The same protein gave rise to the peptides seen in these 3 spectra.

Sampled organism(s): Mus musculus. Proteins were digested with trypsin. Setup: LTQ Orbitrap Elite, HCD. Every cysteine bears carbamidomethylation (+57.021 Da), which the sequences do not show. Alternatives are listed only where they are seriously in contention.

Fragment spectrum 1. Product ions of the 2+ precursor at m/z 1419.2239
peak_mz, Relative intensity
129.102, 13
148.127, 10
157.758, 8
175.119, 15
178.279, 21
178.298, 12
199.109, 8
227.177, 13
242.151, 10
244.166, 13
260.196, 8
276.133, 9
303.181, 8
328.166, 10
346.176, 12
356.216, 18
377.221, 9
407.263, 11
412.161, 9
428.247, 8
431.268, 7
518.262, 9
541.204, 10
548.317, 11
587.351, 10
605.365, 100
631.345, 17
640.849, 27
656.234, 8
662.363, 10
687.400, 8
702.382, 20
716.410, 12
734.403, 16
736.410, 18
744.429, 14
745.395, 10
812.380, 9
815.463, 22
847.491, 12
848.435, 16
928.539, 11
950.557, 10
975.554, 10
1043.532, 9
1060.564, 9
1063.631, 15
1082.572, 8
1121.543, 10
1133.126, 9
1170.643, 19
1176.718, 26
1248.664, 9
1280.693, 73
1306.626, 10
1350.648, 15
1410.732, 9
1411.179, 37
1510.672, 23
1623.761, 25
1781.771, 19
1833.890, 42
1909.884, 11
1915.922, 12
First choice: LLEFQLALKDCEECIQLEPTFIK, almost certain
What each peak is:
129.10,y(1)-18
227.18,b(2)
260.20,y(2)
328.17,int(PTF-18)
346.18,int(PTF)
356.22,b(3)
407.26,y(3)
428.25,int(ALKD)
518.26,int(LEFQ)
587.35,y(5)-18
605.37,y(5)
631.35,b(5)
734.40,y(6)
744.43,b(6)
815.46,b(7)
847.49,y(7)
928.54,b(8)
975.55,y(8)
1043.53,b(17)-18^2
1248.66,y(10)
1909.88,y(15)

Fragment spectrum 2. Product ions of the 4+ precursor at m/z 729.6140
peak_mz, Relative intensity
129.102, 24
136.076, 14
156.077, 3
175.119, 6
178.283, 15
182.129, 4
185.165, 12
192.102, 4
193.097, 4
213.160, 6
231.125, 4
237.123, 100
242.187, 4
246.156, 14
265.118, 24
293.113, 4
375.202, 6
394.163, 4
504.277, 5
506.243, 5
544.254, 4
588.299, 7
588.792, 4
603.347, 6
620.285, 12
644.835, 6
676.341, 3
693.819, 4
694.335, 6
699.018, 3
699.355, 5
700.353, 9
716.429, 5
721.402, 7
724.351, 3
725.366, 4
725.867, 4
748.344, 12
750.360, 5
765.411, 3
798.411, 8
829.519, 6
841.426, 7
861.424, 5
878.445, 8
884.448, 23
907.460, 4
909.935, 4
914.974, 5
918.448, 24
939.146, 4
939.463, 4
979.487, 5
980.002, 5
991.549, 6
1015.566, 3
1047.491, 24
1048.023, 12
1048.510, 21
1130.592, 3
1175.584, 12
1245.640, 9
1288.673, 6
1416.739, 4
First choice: TYEEGLKHEANNLQLKEGLQNMEAR, almost certain
What each peak is:
136.08,Imm-Y
175.12,y(1)
237.12,a(2)
242.19,int(LK)
246.16,y(2)
265.12,b(2)
293.11,int(YE)
375.20,y(3)
394.16,b(3)
506.24,y(4)
544.25,b(9)^2
588.30,y(10)^2
620.29,y(5)
644.84,y(11)^2
693.82,b(12)^2
699.02,y(18)^3
699.36,y(18)^3 13C
700.35,y(12)-17^2
725.37,p-17^4
748.34,y(6)
750.36,b(13)^2
765.41,y(13)^2
798.41,y(21)^3
841.43,y(22)^3
861.42,y(7)
884.45,y(23)^3
914.97,y(16)^2
918.45,y(8)
979.49,y(17)^2
1047.49,y(9)
1048.02,y(18)^2
1175.58,y(10)
1288.67,y(11)
1416.74,y(12)

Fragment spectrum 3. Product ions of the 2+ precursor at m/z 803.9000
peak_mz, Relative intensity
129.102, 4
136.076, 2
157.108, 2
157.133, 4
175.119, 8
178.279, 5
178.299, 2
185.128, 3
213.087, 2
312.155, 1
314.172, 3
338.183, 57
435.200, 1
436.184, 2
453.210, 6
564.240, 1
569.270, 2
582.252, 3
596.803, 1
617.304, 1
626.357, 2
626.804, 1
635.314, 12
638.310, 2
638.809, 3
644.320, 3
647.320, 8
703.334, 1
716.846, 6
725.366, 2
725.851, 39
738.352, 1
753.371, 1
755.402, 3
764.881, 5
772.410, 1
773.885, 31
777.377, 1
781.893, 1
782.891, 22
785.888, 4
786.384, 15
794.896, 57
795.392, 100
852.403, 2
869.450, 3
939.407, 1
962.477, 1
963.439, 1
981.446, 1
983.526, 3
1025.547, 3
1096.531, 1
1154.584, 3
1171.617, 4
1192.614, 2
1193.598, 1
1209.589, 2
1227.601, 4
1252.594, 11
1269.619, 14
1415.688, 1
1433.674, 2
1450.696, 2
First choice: AIEVGRENREDYR, almost certain
What each peak is:
136.08,Imm-Y
157.11,y(1)-18
157.13,a(2)
175.12,y(1)
185.13,b(2)
314.17,b(3)
338.18,y(2)
435.20,y(3)-18
436.18,y(3)-17
453.21,y(3)
564.24,y(4)-18
569.27,y(8)^2
582.25,y(4)
626.36,b(6)
626.80,b(11)-17^2
635.31,b(11)^2
638.31,y(10)-18^2
638.81,y(10)-17^2
647.32,y(10)^2
703.33,y(11)-17^2
716.85,b(12)^2
738.35,y(5)
755.40,b(7)
794.90,p-18^2
795.39,p-17^2
852.40,y(6)
869.45,b(8)
963.44,y(7)-18
981.45,y(7)
1025.55,b(9)
1154.58,b(10)
1252.59,b(11)-17
1269.62,b(11)

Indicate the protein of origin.
Stress-induced-phosphoprotein 1 (Stip1, Q60864).

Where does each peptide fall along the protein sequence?
TYEEGLKHEANNLQLKEGLQNMEAR (94-118), AIEVGRENREDYR (285-297), LLEFQLALKDCEECIQLEPTFIK (407-429).

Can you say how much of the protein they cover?
61 of 543 residues; coverage 11%.